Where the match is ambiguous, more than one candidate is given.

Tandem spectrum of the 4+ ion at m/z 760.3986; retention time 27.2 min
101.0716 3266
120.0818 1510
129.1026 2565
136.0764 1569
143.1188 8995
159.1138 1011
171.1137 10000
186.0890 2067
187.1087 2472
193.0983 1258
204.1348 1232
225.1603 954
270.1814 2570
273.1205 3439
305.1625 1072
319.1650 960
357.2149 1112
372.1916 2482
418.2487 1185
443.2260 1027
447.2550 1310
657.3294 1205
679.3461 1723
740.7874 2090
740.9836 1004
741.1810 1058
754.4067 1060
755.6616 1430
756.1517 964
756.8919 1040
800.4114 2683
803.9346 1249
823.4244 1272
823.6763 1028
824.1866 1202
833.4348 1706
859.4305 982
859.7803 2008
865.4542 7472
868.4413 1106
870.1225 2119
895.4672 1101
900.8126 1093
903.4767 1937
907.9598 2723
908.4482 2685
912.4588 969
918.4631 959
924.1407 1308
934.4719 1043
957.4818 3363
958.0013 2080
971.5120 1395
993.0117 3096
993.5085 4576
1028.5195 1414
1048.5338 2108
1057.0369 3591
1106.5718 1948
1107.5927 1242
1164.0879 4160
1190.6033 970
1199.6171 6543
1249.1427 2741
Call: AVVSGQVADVQAVTDKTVNQYSVTMKDGK
Conf.: near certain
Alternative assignments: none
Modified residues: none | Chemical formula: C129H216N36O46S | Precursor mass error: +8.6 ppm | Explained intensity: 67% | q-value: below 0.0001 | Protein match: ATP-dependent zinc metalloprotease FtsH (ftsH, A0A8S0W6J9) | Protein positions: 42-70 | Organism: Acididesulfobacillus acetoxydans
Ions assigned:
204.1348  y2
319.1650  y3
447.2550  y4
679.3461  y6
865.4542  y8
1028.5195  y9
907.9598  y16²⁺
957.4818  y17²⁺
993.0117  y18²⁺
1057.0369  y19²⁺
1106.5718  y20²⁺
1164.0879  y21²⁺
1199.6171  y22²⁺
1249.1427  y23²⁺
171.1137  b2
270.1814  b3
357.2149  b4
129.1026  y1-H2O
187.1087  y2-NH3
1048.5338  y19-NH3²⁺
1190.6033  y22-H2O²⁺
1107.5927  b12-H2O
143.1188  a2
756.1517  precursor-NH3⁴⁺
186.0890  internal-GQ
273.1205  internal-SGQ
372.1916  internal-VSGQ
443.2260  internal-TVNQ
101.0716  Imm-Q
136.0764  Imm-Y
993.5085  y18²⁺ 13C

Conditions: Sample source (organism): Acididesulfobacillus acetoxydans. Sample conditions: strain: DSM 29876; material: cells; medium: anoxic basal medium with glycerol and yeast extract; time: mid-exponential phase; treatment: sulfate as electron acceptor (20 mM sulfate). Protease used: trypsin. The peptide ions were fragmented by HCD; the mass spectrometer was Orbitrap Exploris 480.